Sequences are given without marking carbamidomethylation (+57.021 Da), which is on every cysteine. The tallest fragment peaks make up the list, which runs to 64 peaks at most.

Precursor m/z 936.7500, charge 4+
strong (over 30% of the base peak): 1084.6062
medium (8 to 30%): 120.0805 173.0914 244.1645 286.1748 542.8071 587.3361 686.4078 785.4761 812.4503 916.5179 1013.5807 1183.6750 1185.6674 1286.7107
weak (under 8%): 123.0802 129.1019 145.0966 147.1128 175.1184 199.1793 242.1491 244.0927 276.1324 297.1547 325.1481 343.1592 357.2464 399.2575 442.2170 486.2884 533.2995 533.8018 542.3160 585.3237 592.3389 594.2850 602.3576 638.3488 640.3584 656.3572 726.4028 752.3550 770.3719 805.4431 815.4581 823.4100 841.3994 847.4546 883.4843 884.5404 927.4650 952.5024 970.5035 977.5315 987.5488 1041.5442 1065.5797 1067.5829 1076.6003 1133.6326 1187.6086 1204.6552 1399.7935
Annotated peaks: F immonium 120.0805, internal TA-28 145.0966, internal TA 173.0914, y1 175.1184, internal QI 242.1491, b2 244.0927, internal FQ 276.1324, internal LTA 286.1748, b3-18 325.1481, b3 343.1592, internal LTAL 399.2575, y10-18^2+ 533.8018, y10^2+ 542.8071, y11^2+ 592.3389, y5 602.3576, b7-18 752.3550, b7 770.3719, y7 815.4581, b8 841.3994, y8 916.5179, y9 987.5488, y10-17 1067.5829, y10 1084.6062, y11 1183.6750, b23-17^2+ 1187.6086
Top candidate: ENVADQIAFQAAGGLTALEHILQAVVPATNVNTVLR
Chance of being right: 0.90
Lower-ranked matches: n/a
Calculated mass: 3743.0006 Da | From protein: S phase cyclin A-associated protein in the endoplasmic reticulum (SCAPER, Q9BY12) | Organism: Homo sapiens | Measured neutral mass: 3742.971 Da

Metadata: Sample origin: Homo sapiens. Sample details: run type: fraction series; strain: HEK293; material: cells; dose: 1 mg peptide; fraction: 02. Proteins were proteolysed with trypsin. Fragmented by HCD.